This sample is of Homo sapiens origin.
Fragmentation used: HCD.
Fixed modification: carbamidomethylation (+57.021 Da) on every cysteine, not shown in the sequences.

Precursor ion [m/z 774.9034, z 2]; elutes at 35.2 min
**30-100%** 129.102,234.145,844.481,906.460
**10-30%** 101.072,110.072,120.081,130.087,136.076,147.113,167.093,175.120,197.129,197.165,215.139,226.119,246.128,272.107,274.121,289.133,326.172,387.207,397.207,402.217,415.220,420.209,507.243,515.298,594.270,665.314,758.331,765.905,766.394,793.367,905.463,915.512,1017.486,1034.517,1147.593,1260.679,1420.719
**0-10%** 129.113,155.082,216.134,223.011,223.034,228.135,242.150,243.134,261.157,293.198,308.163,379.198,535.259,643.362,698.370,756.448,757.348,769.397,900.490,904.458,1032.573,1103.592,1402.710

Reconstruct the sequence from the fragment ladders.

Precursor neutral mass is 1547.792 Da (m/z 774.9034, charge state 2+).

The y ladder begins at 19.018 (water plus a proton) and is read from the C-terminus:
y1 147.113: +128.095 = K
y2 234.145: +87.032 = S
y? 420.209: +186.064 = a gap consistent with W, or A + D, or E + G
y? 507.243: +87.034 = S
y? 594.270: +87.027 = S
y? 665.314: +71.044 = A
y? 793.367: +128.053 = Q
y? 906.460: +113.093 = L/I
y? 1034.517: +128.057 = Q
y? 1147.593: +113.076 = L/I
y? 1260.679: +113.086 = L/I
y? 1420.719: +160.040 = C(+57.02)
Whole peptide (MH+) minus the last y ion: 128.08 = K

Starting from a proton (1.007), the b series reads from the N-terminus:
b2 289.133: +288.126 = a gap consistent with C(+57.02) + K
b3 402.217: +113.084 = L/I
b4 515.298: +113.081 = L/I
b5 643.362: +128.064 = Q
b6 756.448: +113.086 = L/I
b? 1402.710: +646.262 = a stretch of undetermined residues
MH+ less water exceeds the last b ion by 128.08, corresponding to K

Result: KCLLQLQASS<186.064>SK, incomplete where a mass is shown. L is written for L/I.

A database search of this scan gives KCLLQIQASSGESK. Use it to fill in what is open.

186.064: GE, 186.064 by calculation
The peptide's calculated mass is 1547.798 Da.

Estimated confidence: 99%
Matched peaks: [(147.113, "y1"), (234.145, "y2"), (420.209, "y4"), (507.243, "y5"), (594.270, "y6"), (665.314, "y7"), (793.367, "y8"), (906.460, "y9"), (1034.517, "y10"), (1147.593, "y11"), (1260.679, "y12"), (1420.719, "y13"), (289.133, "b2"), (402.217, "b3"), (515.298, "b4"), (643.362, "b5"), (756.448, "b6"), (1402.710, "b13"), (129.102, "y1-H2O"), (130.087, "y1-NH3"), (216.134, "y2-H2O"), (1017.486, "y10-NH3"), (272.107, "b2-NH3"), (765.905, "precursor-H2O++"), (766.394, "precursor-NH3++"), (242.150, "int LQ"), (246.128, "int CL-CO"), (274.121, "int CL"), (387.207, "int CLL"), (101.072, "immonium Q")]